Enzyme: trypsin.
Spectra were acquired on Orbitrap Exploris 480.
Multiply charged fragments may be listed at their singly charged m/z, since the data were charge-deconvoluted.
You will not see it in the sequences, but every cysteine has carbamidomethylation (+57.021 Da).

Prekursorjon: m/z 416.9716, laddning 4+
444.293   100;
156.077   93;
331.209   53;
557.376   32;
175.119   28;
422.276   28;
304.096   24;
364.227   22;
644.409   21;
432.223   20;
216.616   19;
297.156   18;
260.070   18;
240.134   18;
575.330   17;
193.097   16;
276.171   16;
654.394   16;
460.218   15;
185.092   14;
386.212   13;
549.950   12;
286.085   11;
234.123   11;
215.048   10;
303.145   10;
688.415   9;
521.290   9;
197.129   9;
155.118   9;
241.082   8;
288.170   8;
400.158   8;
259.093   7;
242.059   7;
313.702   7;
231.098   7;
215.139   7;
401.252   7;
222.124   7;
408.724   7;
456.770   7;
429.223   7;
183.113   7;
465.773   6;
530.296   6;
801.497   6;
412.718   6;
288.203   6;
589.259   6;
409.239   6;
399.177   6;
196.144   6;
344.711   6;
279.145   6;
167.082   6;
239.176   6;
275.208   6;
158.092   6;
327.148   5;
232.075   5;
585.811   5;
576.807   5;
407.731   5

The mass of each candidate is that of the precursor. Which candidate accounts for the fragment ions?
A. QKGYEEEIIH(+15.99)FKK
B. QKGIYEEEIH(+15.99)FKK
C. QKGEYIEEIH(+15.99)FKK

Answer: A, QKGYEEEIIH(+15.99)FKK. b and y ions that find a matching peak: 10 for A, 7 for B and 8 for C.

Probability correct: 90%
Peak labels: 240.134 is b2-NH3, 275.208 is y2, 288.170 is y4++, 297.156 is b3-NH3, 344.711 is y5++, 401.252 is y6++, 412.718 is precursor-NH3++++, 422.276 is y3, 429.223 is int. H(+15.99)FK, 456.770 is y7-H2O++, 460.218 is b4-NH3, 465.773 is y7++, 521.290 is y8-H2O++, 530.296 is y8++, 575.330 is y4, 585.811 is y9-H2O++, 589.259 is b5-NH3, 688.415 is y5, 801.497 is y6